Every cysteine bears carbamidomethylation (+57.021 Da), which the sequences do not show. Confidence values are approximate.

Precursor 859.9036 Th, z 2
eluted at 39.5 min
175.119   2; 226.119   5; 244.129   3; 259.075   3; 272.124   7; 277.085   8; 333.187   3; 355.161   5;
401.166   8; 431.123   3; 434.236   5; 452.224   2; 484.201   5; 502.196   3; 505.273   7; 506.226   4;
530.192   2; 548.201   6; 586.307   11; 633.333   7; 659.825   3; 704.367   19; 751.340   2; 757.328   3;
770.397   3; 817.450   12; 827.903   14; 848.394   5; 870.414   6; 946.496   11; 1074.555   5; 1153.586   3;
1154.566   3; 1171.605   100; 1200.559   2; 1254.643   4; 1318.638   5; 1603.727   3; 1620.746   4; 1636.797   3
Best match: DGVEM[Oxidation]PQEIAQATSAR (99%)
Elemental formula: C69H115N21O28S
Theoretical neutral mass: 1717.7941 Da
Bond coverage: 12 of 15
Source protein: Phosphoribosylaminoimidazole-succinocarboxamide synthase (SMACR_02892, A0A8S8ZIL8)
Position in protein: 272-287
Taxon: Sordaria macrospora
Measured neutral mass: 1717.793 Da
Explained peaks:
  1171.605 y11
  704.367 y7
  827.903 parent-CH4SO++
  817.450 y8
  586.307 y11++
  946.496 y9
  277.085 internal-EM[Oxidation]
  401.166 b4
  272.124 b3
  505.273 y5
  633.333 y6
  548.201 b5
  1074.555 y10
  1318.638 y12
  226.119 internal-PQ
  434.236 y4
  355.161 internal-PQE
  484.201 b5-CH4SO
  1254.643 y12-CH4SO
  244.129 a3
  259.075 internal-EM[Oxidation]-H2O
  659.825 y12++
  333.187 y3
  502.196 internal-EM[Oxidation]PQ
  1153.586 y11-H2O
  175.119 y1
  530.192 b5-H2O

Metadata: Sample species: Sordaria macrospora. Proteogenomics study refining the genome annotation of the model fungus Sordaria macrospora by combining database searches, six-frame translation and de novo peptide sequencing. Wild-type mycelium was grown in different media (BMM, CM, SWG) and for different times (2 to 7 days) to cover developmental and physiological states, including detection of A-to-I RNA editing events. Enzyme used for proteolysis: trypsin.